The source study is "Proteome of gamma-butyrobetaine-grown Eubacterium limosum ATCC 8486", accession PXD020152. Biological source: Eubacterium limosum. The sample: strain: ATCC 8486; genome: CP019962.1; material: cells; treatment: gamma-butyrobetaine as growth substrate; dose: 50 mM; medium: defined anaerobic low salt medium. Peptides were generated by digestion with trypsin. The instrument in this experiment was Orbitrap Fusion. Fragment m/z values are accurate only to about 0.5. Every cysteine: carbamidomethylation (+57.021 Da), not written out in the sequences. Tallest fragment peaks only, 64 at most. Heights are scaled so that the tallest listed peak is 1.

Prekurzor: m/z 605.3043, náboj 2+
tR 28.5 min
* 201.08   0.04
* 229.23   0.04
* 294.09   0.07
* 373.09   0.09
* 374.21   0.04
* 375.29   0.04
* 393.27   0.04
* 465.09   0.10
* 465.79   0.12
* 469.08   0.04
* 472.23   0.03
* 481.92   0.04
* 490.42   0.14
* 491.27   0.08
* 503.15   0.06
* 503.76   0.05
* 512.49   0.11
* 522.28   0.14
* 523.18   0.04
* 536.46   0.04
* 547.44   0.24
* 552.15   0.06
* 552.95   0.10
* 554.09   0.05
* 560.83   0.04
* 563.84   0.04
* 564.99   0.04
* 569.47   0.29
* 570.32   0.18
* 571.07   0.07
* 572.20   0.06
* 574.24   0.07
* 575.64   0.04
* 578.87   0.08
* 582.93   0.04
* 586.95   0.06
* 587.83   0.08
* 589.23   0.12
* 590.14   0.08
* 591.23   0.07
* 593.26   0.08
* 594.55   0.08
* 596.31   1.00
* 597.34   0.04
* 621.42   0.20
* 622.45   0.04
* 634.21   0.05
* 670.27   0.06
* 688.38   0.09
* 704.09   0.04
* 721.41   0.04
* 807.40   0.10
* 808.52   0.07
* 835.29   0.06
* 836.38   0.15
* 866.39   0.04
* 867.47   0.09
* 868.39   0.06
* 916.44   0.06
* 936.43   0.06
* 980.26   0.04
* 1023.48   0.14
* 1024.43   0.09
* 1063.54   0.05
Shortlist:
- GESESVVEVFK, probability 0.99
Molecular formula: C53H84N12O20
Monoisotopic mass: 1208.5925 Da
Matched intensity: 43%
Observed mass: 1208.594 Da
Stretches of unproven order: G1-E2, S5-V6
Explained peaks:
294.09 y2
393.27 y3
522.28 y4
621.42 y5
807.40 y7
936.43 y8
1023.48 y9
512.49 y9++
589.23 b6
688.38 b7
916.44 b9
1063.54 b10
472.23 b5-H2O
670.27 b7-H2O
596.31 prec-H2O++
523.18 y4 M+1
622.45 y5 M+1
808.52 y7 M+1
1024.43 y9 M+1